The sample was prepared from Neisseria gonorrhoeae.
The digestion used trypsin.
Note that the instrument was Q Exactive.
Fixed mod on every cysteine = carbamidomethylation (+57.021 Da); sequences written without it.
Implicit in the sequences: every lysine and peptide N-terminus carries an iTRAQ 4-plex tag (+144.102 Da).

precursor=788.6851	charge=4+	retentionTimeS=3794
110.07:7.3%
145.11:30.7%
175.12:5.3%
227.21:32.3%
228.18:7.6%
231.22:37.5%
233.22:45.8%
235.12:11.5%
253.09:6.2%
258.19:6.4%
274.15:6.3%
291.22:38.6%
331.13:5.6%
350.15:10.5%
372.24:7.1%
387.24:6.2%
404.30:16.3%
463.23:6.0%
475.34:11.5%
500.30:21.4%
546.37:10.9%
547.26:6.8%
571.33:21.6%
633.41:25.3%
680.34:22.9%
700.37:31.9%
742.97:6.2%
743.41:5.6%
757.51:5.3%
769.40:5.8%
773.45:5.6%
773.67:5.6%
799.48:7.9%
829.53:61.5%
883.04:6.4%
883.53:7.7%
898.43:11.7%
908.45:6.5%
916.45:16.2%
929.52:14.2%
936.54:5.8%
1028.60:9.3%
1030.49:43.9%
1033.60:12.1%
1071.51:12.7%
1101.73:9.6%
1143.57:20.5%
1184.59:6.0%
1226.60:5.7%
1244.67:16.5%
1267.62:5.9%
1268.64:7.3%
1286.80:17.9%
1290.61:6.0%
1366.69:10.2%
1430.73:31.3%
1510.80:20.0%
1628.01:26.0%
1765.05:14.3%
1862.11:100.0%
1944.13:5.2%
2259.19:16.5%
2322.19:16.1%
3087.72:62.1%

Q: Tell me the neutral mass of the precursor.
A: Neutral mass = 4 × (m/z − 1.00728) = 3150.711 Da.

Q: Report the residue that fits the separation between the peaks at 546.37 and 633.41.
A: The residue mass of serine (S) is 87.03, which matches the gap of 87.04.

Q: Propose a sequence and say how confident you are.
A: LNQAESENLM(ox)PHDLINAKPVSAAIK 99%

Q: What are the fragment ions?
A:
| m/z | ion |
|---|---|
| 110.07 | imm(H) |
| 145.11 | intact tag |
| 235.12 | int. PH |
| 253.09 | int. HD |
| 258.19 | b1 |
| 291.22 | y1 |
| 331.13 | int. SEN |
| 350.15 | int. PHD |
| 372.24 | b2 |
| 404.30 | y2 |
| 463.23 | int. PHDL |
| 475.34 | y3 |
| 500.30 | b3 |
| 546.37 | y4 |
| 571.33 | b4 |
| 633.41 | y5 |
| 700.37 | b5 |
| 769.40 | b6-H2O |
| 829.53 | y7 |
| 883.04 | y14^2 |
| 898.43 | b7-H2O |
| 916.45 | b7 |
| 1030.49 | b8 |
| 1101.73 | y8 |
| 1143.57 | b9 |
| 1286.80 | y10 |
| 1290.61 | b10 |
| 1628.01 | y13 |
| 1765.05 | y14 |
| 1862.11 | y15 |
| 2259.19 | b18-CH4SO |

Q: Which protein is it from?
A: DNA-directed RNA polymerase subunit beta (rpoB, Q5F5R5), residues 506 to 530.

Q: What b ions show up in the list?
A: b1, b2, b3, b4, b5, b7, b8, b9 and b10.

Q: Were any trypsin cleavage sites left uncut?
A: No missed sites.